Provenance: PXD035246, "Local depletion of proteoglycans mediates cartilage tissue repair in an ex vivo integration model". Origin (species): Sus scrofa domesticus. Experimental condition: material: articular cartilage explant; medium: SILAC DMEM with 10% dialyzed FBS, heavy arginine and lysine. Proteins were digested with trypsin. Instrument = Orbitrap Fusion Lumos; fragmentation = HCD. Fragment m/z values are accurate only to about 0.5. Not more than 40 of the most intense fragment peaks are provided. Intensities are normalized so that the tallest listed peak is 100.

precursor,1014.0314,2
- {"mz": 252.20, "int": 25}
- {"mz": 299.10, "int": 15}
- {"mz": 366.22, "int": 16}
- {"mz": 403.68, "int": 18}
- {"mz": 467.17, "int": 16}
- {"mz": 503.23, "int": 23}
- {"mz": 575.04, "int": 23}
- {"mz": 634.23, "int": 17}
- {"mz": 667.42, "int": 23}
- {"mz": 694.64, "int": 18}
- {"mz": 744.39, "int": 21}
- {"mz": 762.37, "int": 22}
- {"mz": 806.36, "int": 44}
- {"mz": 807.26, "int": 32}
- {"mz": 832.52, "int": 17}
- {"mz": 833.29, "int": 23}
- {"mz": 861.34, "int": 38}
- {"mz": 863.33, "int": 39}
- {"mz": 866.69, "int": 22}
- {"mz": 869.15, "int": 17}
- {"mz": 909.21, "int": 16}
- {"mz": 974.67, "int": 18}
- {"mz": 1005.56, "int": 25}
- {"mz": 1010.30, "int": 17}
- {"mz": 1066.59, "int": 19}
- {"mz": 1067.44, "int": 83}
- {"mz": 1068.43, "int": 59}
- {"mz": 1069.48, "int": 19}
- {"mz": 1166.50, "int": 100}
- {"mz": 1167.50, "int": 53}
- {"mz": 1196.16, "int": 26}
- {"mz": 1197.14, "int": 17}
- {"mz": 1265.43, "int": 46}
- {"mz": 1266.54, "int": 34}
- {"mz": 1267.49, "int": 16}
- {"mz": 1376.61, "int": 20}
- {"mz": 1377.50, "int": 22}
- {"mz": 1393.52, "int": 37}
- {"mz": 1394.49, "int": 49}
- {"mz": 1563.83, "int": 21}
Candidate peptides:
* FTGSAGIQVVGDDLTVTNPK(+8), 99%
PTMs: a heavy SILAC label on K20; Mass error: +1.0 ppm; Backbone bonds with an ion: 10 of 19; From protein: phosphopyruvate hydratase (ENO1, A0A0B8RSY9); Order not shown by the fragments: F1-A5, G6-I7, D12-L14, T15-V16, P19-K20
What each peak is: 252.20 y2 | 366.22 y3 | 467.17 y4 | 667.42 y6 | 1010.30 y9 | 1067.44 y10 | 1166.50 y11 | 1265.43 y12 | 1393.52 y13 | 1563.83 y15 | 634.23 b7 | 762.37 b8 | 861.34 b9 | 1376.61 y13-NH3 | 503.23 b6-H2O | 744.39 b8-H2O | 833.29 a9 | 1068.43 y10 isotope | 1167.50 y11 isotope | 1266.54 y12 isotope